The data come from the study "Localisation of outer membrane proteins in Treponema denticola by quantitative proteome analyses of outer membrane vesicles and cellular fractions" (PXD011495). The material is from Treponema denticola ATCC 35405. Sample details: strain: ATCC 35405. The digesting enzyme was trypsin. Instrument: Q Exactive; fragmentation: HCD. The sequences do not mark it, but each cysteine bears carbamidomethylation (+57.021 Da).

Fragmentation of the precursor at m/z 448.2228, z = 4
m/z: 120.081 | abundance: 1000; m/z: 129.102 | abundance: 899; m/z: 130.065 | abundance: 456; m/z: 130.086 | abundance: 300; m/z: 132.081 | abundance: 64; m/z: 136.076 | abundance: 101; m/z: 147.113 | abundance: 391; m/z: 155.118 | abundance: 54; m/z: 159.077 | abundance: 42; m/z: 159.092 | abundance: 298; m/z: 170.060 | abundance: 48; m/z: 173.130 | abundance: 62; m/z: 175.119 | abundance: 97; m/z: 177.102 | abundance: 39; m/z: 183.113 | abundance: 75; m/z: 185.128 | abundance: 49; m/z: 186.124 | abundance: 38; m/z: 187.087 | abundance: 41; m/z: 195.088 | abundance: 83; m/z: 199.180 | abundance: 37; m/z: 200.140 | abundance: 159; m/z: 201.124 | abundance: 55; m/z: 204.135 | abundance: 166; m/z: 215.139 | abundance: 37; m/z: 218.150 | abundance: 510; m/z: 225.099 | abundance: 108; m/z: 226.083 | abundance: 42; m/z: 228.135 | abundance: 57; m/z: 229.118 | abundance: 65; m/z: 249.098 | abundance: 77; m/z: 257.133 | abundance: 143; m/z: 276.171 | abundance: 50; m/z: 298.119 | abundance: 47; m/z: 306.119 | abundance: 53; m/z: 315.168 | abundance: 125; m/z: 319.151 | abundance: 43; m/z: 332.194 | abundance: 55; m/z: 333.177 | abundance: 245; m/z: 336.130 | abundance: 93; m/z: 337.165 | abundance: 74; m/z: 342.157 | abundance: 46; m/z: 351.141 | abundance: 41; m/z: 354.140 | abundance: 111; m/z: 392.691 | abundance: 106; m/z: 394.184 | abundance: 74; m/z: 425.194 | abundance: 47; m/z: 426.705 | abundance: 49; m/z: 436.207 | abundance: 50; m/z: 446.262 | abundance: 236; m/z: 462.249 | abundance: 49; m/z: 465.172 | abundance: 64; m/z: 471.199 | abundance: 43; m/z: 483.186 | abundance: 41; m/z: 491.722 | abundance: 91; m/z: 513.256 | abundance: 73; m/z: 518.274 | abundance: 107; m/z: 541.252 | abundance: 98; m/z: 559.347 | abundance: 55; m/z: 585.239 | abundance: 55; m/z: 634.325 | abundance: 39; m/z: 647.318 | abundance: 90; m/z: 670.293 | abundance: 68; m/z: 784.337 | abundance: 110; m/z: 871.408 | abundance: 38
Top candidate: FKWTNIESHEWQGK
Probability correct: 99%
Modifications: none
Molecular formula: C83H116N22O23
Monoisotopic mass: 1788.8584 Da
Error: +2.1 ppm
Matched intensity: 50%
Backbone bonds with an ion: 9 of 13
Protein: Metallo-beta-lactamase family protein (TDE_1078, Q73NS4)
Taxon: Treponema denticola
Observed mass: 1788.862 Da
Fragment ions:
120.081: imm F
129.102: y1-H2O
147.113: y1
130.086: y1-NH3
159.092: imm W
204.135: y2
315.168: y3-NH3
354.140: int ESH
518.274: y4
392.691: y6++
336.130: int ESH-H2O
491.722: y8-H2O++
647.318: y5
332.194: y3
276.171: b2
436.207: y7++
462.249: b3
483.186: int ESHE
871.408: y7
186.124: y2-H2O
Further peaks fit a co-eluting peptide: AQHGFENLLDAK/3 at m/z 448.23, with y2 218.150, y3 333.177, b3 337.165, b4 394.184, y4 446.262, b5 541.252, y5 559.347, b6 670.293, b7 784.337